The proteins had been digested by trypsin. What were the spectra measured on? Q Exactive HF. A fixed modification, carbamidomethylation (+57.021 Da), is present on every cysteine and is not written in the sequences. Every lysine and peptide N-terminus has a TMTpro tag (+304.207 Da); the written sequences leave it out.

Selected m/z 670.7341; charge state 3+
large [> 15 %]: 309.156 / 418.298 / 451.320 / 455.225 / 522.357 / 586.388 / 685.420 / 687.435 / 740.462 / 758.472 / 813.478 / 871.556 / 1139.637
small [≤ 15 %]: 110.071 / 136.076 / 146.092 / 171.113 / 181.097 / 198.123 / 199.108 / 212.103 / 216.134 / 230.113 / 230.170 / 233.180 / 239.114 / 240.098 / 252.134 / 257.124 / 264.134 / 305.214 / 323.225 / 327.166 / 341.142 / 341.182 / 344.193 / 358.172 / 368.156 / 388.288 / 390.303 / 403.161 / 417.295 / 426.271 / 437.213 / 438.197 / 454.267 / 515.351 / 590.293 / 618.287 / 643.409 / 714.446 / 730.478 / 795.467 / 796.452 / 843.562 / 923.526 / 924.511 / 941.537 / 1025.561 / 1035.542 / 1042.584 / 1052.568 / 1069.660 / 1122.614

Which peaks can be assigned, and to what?
- 451.320: y1
- 522.357: y2
- 685.420: y3
- 813.478: y4
- 941.537: y5
- 1042.584: y6
- 1139.637: y7
- 418.298: b1
- 515.351: b2
- 586.388: b3
- 687.435: b4
- 758.472: b5
- 871.556: b6
- 1069.660: b8
- 795.467: y4-H2O
- 796.452: y4-NH3
- 924.511: y5-NH3
- 1025.561: y6-NH3
- 1122.614: y7-NH3
- 740.462: b5-H2O
- 390.303: a1
- 730.478: a5
- 843.562: a6
- 171.113: internal PT-CO
- 181.097: internal PT-H2O
- 199.108: internal PT
- 212.103: internal TQ-H2O
- 230.113: internal TQ
- 257.124: internal QQ
- 309.156: internal PTQ-H2O
- 327.166: internal PTQ
- 341.182: internal PATA
- 358.172: internal TQQ
- 454.267: internal PATAL
- 455.225: internal PTQQ
- 618.287: internal PTQQY
- 136.076: imm(Y)
- 305.214: intact tag

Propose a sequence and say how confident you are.
LPATALPTQQYAK
P(correct): 99%
Alternative assignments: none found

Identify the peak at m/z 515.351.
It is b2 at m/z 515.351: the first 2 residues (LP), charge 1+.

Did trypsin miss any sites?
Count: 0.